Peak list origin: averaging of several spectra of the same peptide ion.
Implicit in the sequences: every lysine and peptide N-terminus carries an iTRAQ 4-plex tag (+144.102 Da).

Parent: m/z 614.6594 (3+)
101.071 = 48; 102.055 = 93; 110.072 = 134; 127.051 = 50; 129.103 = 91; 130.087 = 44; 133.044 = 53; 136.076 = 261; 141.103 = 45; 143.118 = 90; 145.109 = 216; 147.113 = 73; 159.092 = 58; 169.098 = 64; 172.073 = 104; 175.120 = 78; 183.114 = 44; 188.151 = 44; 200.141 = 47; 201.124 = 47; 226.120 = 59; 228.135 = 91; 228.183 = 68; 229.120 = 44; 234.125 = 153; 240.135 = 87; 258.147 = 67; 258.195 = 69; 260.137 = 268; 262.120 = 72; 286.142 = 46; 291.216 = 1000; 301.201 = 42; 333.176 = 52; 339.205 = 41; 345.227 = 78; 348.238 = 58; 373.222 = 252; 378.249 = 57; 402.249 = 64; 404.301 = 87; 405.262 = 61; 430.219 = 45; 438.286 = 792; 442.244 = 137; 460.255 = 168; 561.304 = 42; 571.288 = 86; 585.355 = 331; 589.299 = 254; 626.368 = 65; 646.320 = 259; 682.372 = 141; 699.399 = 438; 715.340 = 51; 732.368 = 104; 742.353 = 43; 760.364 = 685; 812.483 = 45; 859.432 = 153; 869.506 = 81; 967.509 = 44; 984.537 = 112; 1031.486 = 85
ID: DISEGNVNGINFFK [very strong]
Modifications: only the fixed ones | Monoisotopic mass: 1840.9563 Da | Matched intensity: 72% | Cleavages seen: 13 of 13 | Order not shown by the fragments: none
Marked peaks:
ion	m/z
y(1) +K	291.216
y(2) +F	438.286
y(3) +F	585.355
y(4) +N	699.399
y(5) +I	812.483
y(6) +G	869.506
b(1) +D	260.137
b(2) +I	373.222
b(3) +S	460.255
b(4) +E	589.299
b(5) +G	646.320
b(6) +N	760.364
b(7) +V	859.432
y(4)-17	682.372
b(3)-18	442.244
b(4)-18	571.288
b(6)-18	742.353
a(2)	345.227
a(4)	561.304
a(6)	732.368
int(GN)	172.073
int(IS-18)	183.114
int(IN-28)	200.141
int(IS)	201.124
int(IN)	228.135
int(NF-28)	234.125
int(NF)	262.120
imm. E	102.055
intact tag	145.109

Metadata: The sample was sourced from Plasmodium falciparum. Peptide fragmentation: HCD.